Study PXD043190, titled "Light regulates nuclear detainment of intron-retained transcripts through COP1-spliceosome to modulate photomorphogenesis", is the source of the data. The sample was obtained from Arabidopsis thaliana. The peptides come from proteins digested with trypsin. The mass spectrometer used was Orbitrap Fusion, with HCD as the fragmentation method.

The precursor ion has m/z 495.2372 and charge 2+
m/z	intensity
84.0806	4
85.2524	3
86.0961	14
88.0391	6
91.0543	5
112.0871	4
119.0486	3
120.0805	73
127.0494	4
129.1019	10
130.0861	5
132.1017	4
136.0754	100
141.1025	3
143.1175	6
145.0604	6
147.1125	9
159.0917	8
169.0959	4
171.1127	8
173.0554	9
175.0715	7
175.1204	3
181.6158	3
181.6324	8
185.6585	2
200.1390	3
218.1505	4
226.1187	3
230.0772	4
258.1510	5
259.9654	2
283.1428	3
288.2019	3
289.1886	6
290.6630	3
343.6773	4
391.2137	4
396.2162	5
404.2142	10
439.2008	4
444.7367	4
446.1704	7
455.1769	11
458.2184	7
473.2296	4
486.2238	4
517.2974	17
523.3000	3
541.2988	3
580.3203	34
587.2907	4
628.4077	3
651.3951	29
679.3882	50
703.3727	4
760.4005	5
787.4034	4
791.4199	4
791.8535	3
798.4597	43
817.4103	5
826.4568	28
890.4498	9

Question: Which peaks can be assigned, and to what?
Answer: y1+ +K = 147.1125; y2+ +A = 218.1505; y3+ +A = 289.1886; y4+ +D = 404.2142; y5+ +I = 517.2974; y6+ +W = 703.3727; y7+ +G = 760.4005; y8+ +G = 817.4103; b2+ +DG = 173.0554; b3+ +G = 230.0772; y1-H2O+ = 129.1019; y1-NH3+ = 130.0861; y2-H2O+ = 200.1390; y6-NH3++ = 343.6773; a1+ = 88.0391; a2+ = 145.0604; imm(K-NH3) = 84.0806; imm(L/I) = 86.0961; imm(W) = 159.0917

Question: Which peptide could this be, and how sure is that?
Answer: DGGGWIDAAK
Conf.: almost certain

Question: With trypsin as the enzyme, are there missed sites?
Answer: There are none.

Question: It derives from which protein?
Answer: Vacuolar protein sorting-associated protein 55 homolog (C24_LOCUS12305, A0A5S9XBE0), residues 106 to 115; number of other genes with the same peptide: 5.